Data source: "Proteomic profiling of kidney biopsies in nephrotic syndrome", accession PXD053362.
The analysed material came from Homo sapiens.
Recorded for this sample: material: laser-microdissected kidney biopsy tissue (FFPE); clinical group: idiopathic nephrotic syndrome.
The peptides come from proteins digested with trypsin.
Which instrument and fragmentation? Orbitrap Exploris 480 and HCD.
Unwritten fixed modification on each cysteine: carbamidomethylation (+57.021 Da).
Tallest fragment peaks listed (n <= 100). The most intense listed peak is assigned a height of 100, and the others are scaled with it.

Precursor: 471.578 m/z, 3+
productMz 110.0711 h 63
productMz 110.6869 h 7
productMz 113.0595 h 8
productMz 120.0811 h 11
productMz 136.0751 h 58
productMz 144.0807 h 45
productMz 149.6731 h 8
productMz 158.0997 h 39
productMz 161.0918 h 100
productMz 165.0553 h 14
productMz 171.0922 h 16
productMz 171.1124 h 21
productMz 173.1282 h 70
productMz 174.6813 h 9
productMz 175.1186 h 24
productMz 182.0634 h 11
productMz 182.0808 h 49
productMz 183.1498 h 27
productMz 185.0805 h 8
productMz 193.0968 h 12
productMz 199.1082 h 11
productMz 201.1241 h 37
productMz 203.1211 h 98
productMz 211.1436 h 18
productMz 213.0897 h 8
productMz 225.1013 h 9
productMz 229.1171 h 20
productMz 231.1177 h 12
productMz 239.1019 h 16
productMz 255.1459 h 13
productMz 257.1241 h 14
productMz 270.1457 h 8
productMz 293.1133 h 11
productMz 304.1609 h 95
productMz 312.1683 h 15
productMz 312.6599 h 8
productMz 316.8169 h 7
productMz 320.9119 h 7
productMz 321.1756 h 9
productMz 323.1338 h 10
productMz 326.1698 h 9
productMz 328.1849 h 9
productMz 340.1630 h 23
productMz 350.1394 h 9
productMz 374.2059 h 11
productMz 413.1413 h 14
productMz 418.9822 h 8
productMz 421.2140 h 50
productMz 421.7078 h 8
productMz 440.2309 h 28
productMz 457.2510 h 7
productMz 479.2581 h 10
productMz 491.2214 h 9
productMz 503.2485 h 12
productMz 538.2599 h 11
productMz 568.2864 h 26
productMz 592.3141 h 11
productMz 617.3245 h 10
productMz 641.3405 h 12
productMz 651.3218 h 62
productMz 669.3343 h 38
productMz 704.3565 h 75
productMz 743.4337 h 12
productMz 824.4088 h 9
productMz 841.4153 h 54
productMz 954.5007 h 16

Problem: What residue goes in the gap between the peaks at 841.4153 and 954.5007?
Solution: The spacing comes out at 113.0854. That corresponds to leucine or isoleucine (L/I), residue mass 113.0841.

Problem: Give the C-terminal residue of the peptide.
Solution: Arginine, written R.

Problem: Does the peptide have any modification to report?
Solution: None to report.

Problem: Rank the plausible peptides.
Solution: MVDIIHSVVDER - 0.99

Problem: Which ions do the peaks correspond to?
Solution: 175.1186 [y1] | 304.1609 [y2] | 617.3245 [y5] | 704.3565 [y6] | 841.4153 [y7] | 421.2140 [y7++] | 954.5007 [y8] | 641.3405 [y11++] | 231.1177 [b2] | 203.1211 [a2] | 328.1849 [int. VDI] | 479.2581 [int. DIIH] | 110.0711 [immonium H]

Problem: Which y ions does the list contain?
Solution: y1, y2, y5, y6, y7, y8 and y11.

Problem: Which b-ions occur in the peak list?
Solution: b2.

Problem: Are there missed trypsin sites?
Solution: There are none.

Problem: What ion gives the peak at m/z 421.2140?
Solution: Peak m/z 421.2140 -> y7++: the last 7 residues (HSVVDER), charge 2+.